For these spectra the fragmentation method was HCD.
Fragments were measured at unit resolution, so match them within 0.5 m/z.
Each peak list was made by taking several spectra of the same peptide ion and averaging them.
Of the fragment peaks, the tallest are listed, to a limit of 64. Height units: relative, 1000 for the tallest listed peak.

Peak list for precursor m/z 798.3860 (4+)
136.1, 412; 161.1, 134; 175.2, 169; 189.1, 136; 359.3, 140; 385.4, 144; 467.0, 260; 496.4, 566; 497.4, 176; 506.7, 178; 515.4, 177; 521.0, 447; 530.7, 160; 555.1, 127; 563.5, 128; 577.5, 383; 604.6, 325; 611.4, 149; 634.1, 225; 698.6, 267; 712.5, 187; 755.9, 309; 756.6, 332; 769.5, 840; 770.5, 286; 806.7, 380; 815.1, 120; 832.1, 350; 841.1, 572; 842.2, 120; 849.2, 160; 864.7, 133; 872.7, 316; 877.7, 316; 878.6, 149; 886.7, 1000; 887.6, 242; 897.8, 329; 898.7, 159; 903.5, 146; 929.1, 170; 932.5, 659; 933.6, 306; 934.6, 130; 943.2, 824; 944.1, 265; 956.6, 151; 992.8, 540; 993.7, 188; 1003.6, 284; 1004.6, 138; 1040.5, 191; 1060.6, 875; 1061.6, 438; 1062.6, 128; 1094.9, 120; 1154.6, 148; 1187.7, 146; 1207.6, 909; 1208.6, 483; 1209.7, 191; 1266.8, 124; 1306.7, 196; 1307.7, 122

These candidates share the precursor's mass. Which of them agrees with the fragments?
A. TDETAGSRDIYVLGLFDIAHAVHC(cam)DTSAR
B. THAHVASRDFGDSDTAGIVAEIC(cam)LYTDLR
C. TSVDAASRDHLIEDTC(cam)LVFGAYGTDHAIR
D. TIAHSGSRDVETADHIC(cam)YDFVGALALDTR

Choice C (TSVDAASRDHLIEDTC(cam)LVFGAYGTDHAIR). Totals of matched b and y ions: 7 for A, 3 for B, 31 for C and 9 for D.

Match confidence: high, 99%
Peak annotations: [(136.1, "imm. Y"), (161.1, "a2"), (175.2, "y1"), (189.1, "b2"), (359.3, "y3"), (385.4, "y7^2+ or b4-H2O"), (467.0, "y8^2+"), (496.4, "y4"), (497.4, "y4 13C"), (521.0, "b10^2+"), (530.7, "y10^2+"), (577.5, "b11^2+"), (604.6, "y11^2+"), (611.4, "y5"), (634.1, "b12^2+"), (698.6, "b13^2+"), (712.5, "y6"), (755.9, "b14^2+"), (769.5, "y7"), (770.5, "y7 13C"), (806.7, "b15^2+"), (841.1, "y15^2+"), (877.7, "b16-H2O^2+"), (886.7, "b16^2+"), (903.5, "b9"), (932.5, "y8"), (933.6, "y8 13C"), (943.2, "b17^2+"), (992.8, "b18^2+"), (1003.6, "y9"), (1004.6, "y9 13C"), (1040.5, "b10"), (1060.6, "y10"), (1061.6, "y10 13C"), (1094.9, "b20^2+"), (1207.6, "y11"), (1208.6, "y11 13C"), (1266.8, "b12"), (1306.7, "y12"), (1307.7, "y12 13C")]